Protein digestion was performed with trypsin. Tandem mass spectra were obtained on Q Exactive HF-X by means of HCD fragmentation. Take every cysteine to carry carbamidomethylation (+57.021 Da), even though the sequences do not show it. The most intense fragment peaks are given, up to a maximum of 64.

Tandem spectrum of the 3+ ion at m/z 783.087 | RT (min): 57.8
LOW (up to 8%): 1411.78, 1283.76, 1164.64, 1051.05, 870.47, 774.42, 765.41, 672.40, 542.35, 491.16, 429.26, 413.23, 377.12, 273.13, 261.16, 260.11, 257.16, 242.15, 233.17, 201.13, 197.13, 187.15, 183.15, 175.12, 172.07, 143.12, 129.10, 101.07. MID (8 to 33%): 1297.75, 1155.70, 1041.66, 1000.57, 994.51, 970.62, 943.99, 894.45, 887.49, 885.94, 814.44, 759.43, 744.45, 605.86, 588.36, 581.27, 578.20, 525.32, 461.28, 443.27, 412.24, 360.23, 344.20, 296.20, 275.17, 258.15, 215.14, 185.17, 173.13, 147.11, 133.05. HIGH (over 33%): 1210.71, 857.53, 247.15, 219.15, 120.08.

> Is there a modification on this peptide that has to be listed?
None.

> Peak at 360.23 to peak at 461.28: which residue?
The residue mass of threonine (T) is 101.05, which matches the gap of 101.05.

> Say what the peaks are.
147.11 -> y1 | 275.17 -> y2 | 412.24 -> y3 | 525.32 -> y4 | 672.40 -> y5 | 759.43 -> y6 | 887.49 -> y7 | 1000.57 -> y8 | 1210.71 -> y10 | 605.86 -> y10^2 | 1297.75 -> y11 | 1411.78 -> y12 | 814.44 -> y14^2 | 894.45 -> y15^2 | 943.99 -> y16^2 | 994.51 -> y17^2 | 1051.05 -> y18^2 | 247.15 -> b2 | 360.23 -> b3 | 461.28 -> b4 | 129.10 -> y1-H2O | 257.16 -> y2-H2O | 258.15 -> y2-NH3 | 870.47 -> y7-NH3 | 885.94 -> y15-NH3^2 | 443.27 -> b4-H2O | 542.35 -> b5-H2O | 219.15 -> a2 | 173.13 -> TV-CO internal | 187.15 -> IT-CO internal | 197.13 -> IT-H2O internal | 201.13 -> TV internal | 215.14 -> IT internal | 233.17 -> FI-CO internal | 242.15 -> LQ internal | 260.11 -> VC internal | 261.16 -> FI internal | 377.12 -> CSE internal | 491.16 -> CSEN internal | 101.07 -> imm. Q | 120.08 -> imm. F | 133.05 -> imm. C(cam)

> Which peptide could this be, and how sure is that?
VFITVCSENSPILQSFIHQK [almost certain, 99%]

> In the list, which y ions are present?
y1, y2, y3, y4, y5, y6, y7, y8, y10, y11, y12, y14, y15, y16, y17 and y18.